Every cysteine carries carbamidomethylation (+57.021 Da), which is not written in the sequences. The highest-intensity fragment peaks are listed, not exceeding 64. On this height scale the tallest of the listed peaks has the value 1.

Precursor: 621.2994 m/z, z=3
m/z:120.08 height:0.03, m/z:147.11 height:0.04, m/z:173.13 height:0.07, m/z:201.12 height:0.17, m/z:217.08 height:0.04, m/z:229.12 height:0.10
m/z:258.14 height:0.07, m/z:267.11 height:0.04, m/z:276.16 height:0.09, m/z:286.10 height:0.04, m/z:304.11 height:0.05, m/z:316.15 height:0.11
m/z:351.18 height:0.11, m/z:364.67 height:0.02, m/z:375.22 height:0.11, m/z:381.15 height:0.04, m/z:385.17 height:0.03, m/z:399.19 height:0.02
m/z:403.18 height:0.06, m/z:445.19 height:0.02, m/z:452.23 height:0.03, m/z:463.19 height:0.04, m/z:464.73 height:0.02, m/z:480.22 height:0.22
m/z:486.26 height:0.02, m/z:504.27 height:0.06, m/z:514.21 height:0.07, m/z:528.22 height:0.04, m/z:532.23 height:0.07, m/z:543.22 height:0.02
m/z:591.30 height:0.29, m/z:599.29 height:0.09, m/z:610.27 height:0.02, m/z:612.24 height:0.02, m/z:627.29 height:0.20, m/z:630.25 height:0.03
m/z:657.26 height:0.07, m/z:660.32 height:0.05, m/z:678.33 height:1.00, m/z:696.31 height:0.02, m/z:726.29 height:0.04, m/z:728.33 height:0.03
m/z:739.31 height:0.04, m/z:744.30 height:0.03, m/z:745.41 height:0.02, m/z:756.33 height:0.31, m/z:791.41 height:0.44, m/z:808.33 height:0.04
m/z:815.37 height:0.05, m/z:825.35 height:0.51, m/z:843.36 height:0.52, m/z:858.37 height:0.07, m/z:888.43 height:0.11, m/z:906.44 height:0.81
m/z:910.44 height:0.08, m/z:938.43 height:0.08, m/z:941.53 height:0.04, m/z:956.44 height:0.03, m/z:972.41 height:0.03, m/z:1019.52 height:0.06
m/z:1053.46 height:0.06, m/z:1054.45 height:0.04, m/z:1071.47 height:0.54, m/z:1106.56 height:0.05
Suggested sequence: VNHEFESLDLSSEVEK
How sure: 99%
Modified residues: none | Formula: C80H124N20O31 | Mass error: +1.2 ppm | Share of listed intensity explained: 90% | Bond coverage: 13 of 15 | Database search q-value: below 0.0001 | Taxon: Staphylococcus aureus
Identified fragments: 120.08 is immonium F; 147.11 is y1; 173.13 is internal-SL-CO; 201.12 is internal-SL; 217.08 is internal-ES; 229.12 is internal-LD; 258.14 is y2-H2O; 267.11 is internal-HE; 276.16 is y2; 286.10 is internal-SSE-H2O; 304.11 is internal-SSE; 316.15 is internal-SLD; 351.18 is b3; 375.22 is y3; 381.15 is internal-NHE; 403.18 is internal-DLSS; 445.19 is internal-ESLD; 452.23 is a4; 463.19 is b4-NH3; 480.22 is b4; 486.26 is y4-H2O; 504.27 is y4; 528.22 is internal-NHEF; 543.22 is internal-HEFE; 591.30 is y5; 599.29 is a5; 627.29 is b5; 660.32 is y6-H2O; 678.33 is y6; 728.33 is a6; 739.31 is b6-NH3; 756.33 is b6; 791.41 is y7; 815.37 is a7; 825.35 is b7-H2O; 843.36 is b7; 888.43 is y8-H2O; 906.44 is y8; 938.43 is b8-H2O; 956.44 is b8; 1019.52 is y9; 1053.46 is b9-H2O; 1054.45 is b9-NH3; 1071.47 is b9; 1106.56 is y10

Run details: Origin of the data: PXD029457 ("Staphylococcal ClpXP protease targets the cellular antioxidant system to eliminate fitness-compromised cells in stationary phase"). The origin of the sample is Staphylococcus aureus. Proteolysis was carried out with trypsin. Data were collected on Orbitrap Fusion Lumos.